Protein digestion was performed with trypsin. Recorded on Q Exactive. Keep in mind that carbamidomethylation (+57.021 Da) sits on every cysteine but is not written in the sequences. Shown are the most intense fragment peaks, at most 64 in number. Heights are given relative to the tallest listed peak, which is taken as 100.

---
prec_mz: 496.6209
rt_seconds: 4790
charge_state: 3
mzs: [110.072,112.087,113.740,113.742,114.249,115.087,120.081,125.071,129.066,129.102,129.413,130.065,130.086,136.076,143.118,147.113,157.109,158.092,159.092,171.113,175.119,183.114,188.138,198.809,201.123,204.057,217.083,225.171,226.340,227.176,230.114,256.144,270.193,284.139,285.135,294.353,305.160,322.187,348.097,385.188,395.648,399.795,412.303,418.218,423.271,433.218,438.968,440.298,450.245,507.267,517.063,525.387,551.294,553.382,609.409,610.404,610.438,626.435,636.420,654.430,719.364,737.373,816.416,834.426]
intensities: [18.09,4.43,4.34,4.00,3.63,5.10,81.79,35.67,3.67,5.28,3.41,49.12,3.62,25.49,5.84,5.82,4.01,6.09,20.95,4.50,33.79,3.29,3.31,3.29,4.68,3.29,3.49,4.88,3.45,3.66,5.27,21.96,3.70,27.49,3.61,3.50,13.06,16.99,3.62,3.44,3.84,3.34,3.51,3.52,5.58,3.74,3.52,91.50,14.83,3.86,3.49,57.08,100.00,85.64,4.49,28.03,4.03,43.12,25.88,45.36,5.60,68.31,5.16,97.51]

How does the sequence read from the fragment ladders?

The precursor has m/z 496.6209 and charge 3+, which gives a neutral mass of 1486.841 Da.

y series, C-terminal residue first, counted from water plus a proton (19.018):
y1 175.119: +156.101 = R
y2 322.187: +147.068 = F
y3 450.245: +128.058 = Q
y4 551.294: +101.049 = T
y5 737.373: +186.079 = W
y6 834.426: +97.053 = P
Last y ion to MH+: 653.42 = an open gap

The b ladder begins at 1.007 (a proton) and is read from the N-terminus:
b2 270.193: +269.186 = a gap that may be L/I + R (this step gives no order)
b4 440.298: +170.105 = a gap that may be A + V, or G + L/I (this step gives no order)
b5 553.382: +113.084 = L/I
b6 654.430: +101.048 = T

Together the steps give [269.186][170.105]LTPWTQFR, with each open stretch written as its mass. L = Leu or Ile.

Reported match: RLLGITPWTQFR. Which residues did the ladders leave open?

269.186 = RL (calculated 269.185)
170.105 = LG (calculated 170.106)
Peptide mass: 1486.841 Da (calculated).

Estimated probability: 0.99
Matched peaks:
551.294,y4
834.426,y6
440.298,b4
553.382,b5
120.081,imm. F
737.373,y5
525.387,a5
654.430,b6
626.435,a6
175.119,y1
284.139,int. PW
636.420,b6-H2O
256.144,int. PW-CO
159.092,imm. W
322.187,y2
450.245,y3
305.160,y2-NH3
158.092,y1-NH3
143.118,int. LG-CO
719.364,y5-H2O
423.271,b4-NH3
230.114,int. TQ
816.416,y6-H2O
171.113,int. LG
112.087,imm. R-NH3
157.109,y1-H2O
433.218,y3-NH3
270.193,b2
227.176,int. LL
412.303,a4
385.188,int. TPW